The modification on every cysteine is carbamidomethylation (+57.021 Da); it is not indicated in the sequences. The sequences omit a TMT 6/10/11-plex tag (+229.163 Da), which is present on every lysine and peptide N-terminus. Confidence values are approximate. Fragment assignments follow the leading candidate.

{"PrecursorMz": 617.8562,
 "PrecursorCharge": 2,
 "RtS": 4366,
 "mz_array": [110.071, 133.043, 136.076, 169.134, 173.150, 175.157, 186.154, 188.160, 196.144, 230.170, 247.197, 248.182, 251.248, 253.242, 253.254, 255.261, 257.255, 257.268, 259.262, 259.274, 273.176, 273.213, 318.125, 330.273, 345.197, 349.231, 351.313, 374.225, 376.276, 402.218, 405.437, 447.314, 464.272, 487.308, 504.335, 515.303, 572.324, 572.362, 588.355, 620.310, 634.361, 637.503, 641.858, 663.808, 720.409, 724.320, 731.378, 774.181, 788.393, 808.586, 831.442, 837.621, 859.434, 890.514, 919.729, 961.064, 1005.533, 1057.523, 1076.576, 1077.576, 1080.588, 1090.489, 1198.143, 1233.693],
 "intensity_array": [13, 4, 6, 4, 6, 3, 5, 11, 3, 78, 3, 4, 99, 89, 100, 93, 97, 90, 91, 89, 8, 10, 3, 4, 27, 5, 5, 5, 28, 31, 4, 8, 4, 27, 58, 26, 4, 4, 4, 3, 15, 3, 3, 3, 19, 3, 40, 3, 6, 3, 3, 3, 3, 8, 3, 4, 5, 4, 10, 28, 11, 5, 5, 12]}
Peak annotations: 376.276 [y1 +K], 447.314 [y2 +A], 504.335 [y3 +G], 720.409 [y5 +TN(deam)], 890.514 [y7 +GI], 345.197 [b1 +D], 402.218 [b2 +G], 515.303 [b3 +I], 731.378 [b5 +TN(deam)], 788.393 [b6 +G], 859.434 [b7 +A], 374.225 [a2], 487.308 [a3], 831.442 [a7], 230.170 [intact tag]
Putative peptide: DGITN(deam)GAK (prob. 0.99)
Modifications: deamidation on N5 | Formula: C47[13C]8H93N11[15N]2O18 | Bonds covered: 6 of 7 | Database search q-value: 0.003 | Organism: Mytilus galloprovincialis | Neutral mass: 1233.698 Da | Residues whose order the peaks leave open: T4-N5

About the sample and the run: The biological material was derived from Mytilus galloprovincialis. Recorded for this sample: material: oocytes; multiplexed conditions: seawater control, DMSO 1.5 M, ethylene glycol 1.5 M, each cryoprotectant with flash freezing or monitored slow freezing; fraction: 2. The digestion used trypsin. Which instrument? LTQ Orbitrap Elite.